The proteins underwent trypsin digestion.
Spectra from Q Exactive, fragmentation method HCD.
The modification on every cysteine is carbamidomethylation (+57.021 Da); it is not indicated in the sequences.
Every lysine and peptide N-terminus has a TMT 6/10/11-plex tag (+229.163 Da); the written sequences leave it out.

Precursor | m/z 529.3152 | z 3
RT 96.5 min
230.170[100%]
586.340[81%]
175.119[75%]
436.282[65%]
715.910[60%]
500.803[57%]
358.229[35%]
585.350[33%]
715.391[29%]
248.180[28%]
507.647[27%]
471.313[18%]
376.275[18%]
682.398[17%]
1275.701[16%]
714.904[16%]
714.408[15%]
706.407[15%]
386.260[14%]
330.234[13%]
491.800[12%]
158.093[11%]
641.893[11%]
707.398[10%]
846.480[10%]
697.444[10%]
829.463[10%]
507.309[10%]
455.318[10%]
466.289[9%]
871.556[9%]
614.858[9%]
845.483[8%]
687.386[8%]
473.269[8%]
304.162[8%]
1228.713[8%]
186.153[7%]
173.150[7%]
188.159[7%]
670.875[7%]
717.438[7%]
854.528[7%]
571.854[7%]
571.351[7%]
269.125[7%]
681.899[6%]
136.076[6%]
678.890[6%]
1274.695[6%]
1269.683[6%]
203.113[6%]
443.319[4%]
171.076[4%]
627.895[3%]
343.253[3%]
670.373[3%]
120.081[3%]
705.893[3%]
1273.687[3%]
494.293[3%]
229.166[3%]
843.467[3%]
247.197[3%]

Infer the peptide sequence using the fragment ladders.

The 3+ precursor ion, m/z 529.3152, has neutral mass 1584.924 Da.

y ladder, starting at 19.018 for water plus a proton, read from the C-terminus:
y1 175.119: +156.101 = R
y2 304.162: +129.043 = E
y(n) 871.556: +567.394 = a gap of unknown composition
y(n) 1228.713: +357.157 = a gap of unknown composition
From the final y ion to the whole peptide (MH+): 357.22 = Q with the terminal +229.16

Reading from the N-terminal end, the b series starts at a proton (1.007):
b1 358.229: +357.222 = Q with the terminal +229.16
b2 471.313: +113.084 = L/I
b3 586.340: +115.027 = D

The complement of y 871.556 lies 129.04 from b 586.340: E

Combined: QLDE<gap 567.394>ER. These steps give only the mass of each gap. Each L may be isoleucine.

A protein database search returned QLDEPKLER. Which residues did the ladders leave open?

- PK[+229.1629]L: calculated 567.395, observed 567.394
The peptide's calculated mass is 1584.924 Da.

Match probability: 0.99
Fragment matches:
| m/z | ion |
|---|---|
| 158.093 | y1-NH3 |
| 175.119 | y1 |
| 230.170 | whole tag |
| 304.162 | y2 |
| 330.234 | a1 |
| 358.229 | b1 |
| 436.282 | y5^2+ |
| 443.319 | a2 |
| 455.318 | internal PK |
| 471.313 | b2 |
| 491.800 | y6-H2O^2+ |
| 500.803 | y6^2+ |
| 585.350 | b6^2+ |
| 586.340 | b3 |
| 614.858 | y8^2+ |
| 641.893 | b7^2+ |
| 697.444 | internal EPKL |
| 706.407 | b8^2+ |
| 854.528 | y5-NH3 |
| 871.556 | y5 |
| 1228.713 | y8 |